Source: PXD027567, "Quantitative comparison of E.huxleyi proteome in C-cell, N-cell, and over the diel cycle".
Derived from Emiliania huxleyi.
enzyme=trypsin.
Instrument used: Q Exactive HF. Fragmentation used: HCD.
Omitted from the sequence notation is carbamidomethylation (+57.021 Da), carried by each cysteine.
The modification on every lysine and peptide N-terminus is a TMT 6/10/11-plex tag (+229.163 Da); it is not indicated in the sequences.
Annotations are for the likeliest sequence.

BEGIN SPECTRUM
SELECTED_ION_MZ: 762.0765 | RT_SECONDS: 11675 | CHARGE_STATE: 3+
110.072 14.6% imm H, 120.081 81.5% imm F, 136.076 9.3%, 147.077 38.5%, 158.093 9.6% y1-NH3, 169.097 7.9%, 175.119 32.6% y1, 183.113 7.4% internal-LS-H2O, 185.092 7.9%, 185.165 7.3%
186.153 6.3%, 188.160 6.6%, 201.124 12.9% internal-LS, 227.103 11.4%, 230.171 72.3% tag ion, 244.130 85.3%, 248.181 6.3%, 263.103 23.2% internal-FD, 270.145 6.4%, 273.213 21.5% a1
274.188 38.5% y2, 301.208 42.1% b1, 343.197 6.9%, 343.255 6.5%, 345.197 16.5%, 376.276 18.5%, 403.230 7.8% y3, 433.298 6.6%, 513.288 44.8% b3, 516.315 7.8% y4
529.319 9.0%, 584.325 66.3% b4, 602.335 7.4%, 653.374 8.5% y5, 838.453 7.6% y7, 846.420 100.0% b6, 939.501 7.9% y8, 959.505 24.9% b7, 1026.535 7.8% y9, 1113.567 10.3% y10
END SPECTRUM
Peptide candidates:
#1 APDAFDLVLSSTGQHIEVR - 99%
Chemical formula: C98[13C]4H163N26[15N]O32
Intensity explained: 71%
Bonds covered: 14 of 18
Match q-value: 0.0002
Measured neutral mass: 2283.208 Da
Residues whose order the peaks leave open: P2-D3, F5-D6, V8-L9, G13-Q14